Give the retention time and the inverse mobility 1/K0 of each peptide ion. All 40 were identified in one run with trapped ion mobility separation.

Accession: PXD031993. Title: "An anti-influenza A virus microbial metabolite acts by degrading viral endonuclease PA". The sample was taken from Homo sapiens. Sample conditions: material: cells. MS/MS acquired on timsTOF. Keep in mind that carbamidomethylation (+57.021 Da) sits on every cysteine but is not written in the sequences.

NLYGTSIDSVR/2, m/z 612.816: 33.3 min, 1/K0 0.951
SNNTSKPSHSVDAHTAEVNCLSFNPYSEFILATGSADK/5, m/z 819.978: 67.6 min, 1/K0 1.031
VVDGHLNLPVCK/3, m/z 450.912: 32.8 min, 1/K0 0.758
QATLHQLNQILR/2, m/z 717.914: 39.3 min, 1/K0 1.030
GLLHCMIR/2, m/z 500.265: 27.2 min, 1/K0 0.883
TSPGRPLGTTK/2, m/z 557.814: 7.2 min, 1/K0 0.915
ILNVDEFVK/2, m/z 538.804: 54.5 min, 1/K0 0.901
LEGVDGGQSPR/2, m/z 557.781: 11.3 min, 1/K0 0.870
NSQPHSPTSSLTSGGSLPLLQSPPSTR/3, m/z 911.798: 51.5 min, 1/K0 0.982
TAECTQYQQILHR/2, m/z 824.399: 26.4 min, 1/K0 1.108
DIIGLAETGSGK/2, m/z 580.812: 42.1 min, 1/K0 0.907
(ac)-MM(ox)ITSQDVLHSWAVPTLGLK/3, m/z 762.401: 67.4 min, 1/K0 1.017
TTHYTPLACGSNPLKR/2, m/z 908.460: 22.9 min, 1/K0 1.184
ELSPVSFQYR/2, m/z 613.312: 45.0 min, 1/K0 0.917
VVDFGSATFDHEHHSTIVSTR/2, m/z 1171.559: 31.4 min, 1/K0 1.310
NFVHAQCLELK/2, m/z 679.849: 31.6 min, 1/K0 1.024
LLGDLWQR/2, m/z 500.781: 53.6 min, 1/K0 0.849
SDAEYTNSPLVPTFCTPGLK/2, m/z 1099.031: 65.1 min, 1/K0 1.218
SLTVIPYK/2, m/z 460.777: 39.0 min, 1/K0 0.810
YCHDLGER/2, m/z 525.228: 7.6 min, 1/K0 0.863
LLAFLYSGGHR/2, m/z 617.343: 48.1 min, 1/K0 0.993
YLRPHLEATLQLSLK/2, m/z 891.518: 49.1 min, 1/K0 1.181
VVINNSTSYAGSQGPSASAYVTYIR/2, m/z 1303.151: 53.6 min, 1/K0 1.327
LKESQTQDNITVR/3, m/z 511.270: 11.7 min, 1/K0 0.849
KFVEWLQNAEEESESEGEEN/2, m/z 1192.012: 54.6 min, 1/K0 1.247
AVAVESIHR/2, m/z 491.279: 11.8 min, 1/K0 0.858
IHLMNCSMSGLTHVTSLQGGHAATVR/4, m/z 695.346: 41.5 min, 1/K0 0.971
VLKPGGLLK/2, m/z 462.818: 23.5 min, 1/K0 0.840
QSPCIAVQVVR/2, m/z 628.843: 35.5 min, 1/K0 0.935
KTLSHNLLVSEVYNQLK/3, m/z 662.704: 48.5 min, 1/K0 0.909
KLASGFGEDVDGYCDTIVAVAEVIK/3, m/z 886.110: 80.4 min, 1/K0 1.011
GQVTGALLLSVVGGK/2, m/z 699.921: 69.9 min, 1/K0 0.986
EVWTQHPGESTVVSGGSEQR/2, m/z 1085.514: 24.7 min, 1/K0 1.168
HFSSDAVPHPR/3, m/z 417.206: 10.9 min, 1/K0 0.760
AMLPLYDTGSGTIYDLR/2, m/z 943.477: 72.1 min, 1/K0 1.166
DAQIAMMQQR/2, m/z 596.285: 26.3 min, 1/K0 0.895
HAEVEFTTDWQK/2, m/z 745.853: 34.6 min, 1/K0 1.015
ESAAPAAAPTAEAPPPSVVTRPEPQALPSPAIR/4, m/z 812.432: 50.6 min, 1/K0 1.058
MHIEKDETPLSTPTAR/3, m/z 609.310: 20.8 min, 1/K0 0.868
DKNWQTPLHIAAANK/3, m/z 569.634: 32.7 min, 1/K0 0.820